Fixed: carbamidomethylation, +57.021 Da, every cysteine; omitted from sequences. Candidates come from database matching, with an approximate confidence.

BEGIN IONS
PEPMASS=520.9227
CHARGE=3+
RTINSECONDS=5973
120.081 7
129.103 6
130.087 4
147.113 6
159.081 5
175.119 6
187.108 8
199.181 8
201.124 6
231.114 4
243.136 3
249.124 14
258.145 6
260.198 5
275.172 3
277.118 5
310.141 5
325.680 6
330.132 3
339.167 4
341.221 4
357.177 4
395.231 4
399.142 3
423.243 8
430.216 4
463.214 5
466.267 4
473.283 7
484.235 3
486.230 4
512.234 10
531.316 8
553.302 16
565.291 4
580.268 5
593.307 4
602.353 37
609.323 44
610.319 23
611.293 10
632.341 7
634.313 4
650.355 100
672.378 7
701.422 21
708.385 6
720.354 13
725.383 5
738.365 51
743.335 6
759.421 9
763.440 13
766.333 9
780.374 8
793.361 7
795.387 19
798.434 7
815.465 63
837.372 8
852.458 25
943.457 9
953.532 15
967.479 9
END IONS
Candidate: HM(ox)NIVLADAEEFR - very likely, 90%
PTMs: oxidation on M2 | Explained intensity: 8% | Protein match: Sm protein B (BN1205_007500, A0A125YHJ8) | Organism: Toxoplasma gondii | Order not fixed by the main ion series: H1-N3, D8-A9, E10-F12
Peak identities: 175.12 = y1, 580.27 = y4, 766.33 = y6, 837.37 = y7, 399.14 = b3, 512.23 = b4, 611.29 = b5, 484.24 = a4, 120.08 = Imm-F

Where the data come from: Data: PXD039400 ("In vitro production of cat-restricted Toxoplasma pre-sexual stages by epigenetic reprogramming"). The study covers Homo sapiens and Toxoplasma gondii RH. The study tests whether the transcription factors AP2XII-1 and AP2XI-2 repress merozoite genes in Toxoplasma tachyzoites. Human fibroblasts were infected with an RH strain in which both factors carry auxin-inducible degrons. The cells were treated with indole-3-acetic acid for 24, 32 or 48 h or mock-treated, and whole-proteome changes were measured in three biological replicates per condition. The protein sample was treated with trypsin for digestion. Mass spectrometer: Q Exactive HF.